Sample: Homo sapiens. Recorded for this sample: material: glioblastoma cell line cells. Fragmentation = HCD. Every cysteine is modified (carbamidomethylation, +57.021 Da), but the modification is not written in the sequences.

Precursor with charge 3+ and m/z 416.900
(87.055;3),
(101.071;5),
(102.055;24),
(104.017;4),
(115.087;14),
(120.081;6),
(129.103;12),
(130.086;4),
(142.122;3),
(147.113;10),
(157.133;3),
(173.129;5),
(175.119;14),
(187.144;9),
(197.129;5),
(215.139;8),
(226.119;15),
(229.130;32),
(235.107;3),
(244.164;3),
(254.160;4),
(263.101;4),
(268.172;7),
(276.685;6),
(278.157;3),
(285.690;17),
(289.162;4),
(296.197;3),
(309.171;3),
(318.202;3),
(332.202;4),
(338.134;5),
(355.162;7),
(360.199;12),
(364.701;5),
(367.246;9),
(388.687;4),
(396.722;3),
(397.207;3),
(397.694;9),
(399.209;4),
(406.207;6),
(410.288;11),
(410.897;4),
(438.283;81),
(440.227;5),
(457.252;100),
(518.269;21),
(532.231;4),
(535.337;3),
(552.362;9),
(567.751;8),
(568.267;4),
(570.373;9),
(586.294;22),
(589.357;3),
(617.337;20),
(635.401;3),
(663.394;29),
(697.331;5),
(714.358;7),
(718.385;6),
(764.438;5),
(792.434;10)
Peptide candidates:
#1 RPLAPQEPANR, 99%
Calculated monoisotopic mass: 1247.6735 Da; Share of listed intensity explained: 66%; Bond coverage: 9 of 10; Order not fixed by the main ion series: R1-P2
Marked peaks:
immonium N: 87.055
immonium Q: 101.071
immonium E: 102.055
y1: 175.119
internal PQ: 226.119
y4 2+: 229.130
b2: 254.160
b5 2+: 268.172
y2: 289.162
b6 2+: 332.202
internal PQE: 355.162
y3: 360.199
b3: 367.246
b7 2+: 396.722
y7-NH3 2+: 397.694
y7 2+: 406.207
a4: 410.288
p-H2O 3+: 410.897
b4: 438.283
y4-NH3: 440.227
y4: 457.252
b5: 535.337
y5: 586.294
a6: 635.401
b6: 663.394
y6-NH3: 697.331
y6: 714.358
a7: 764.438
b7: 792.434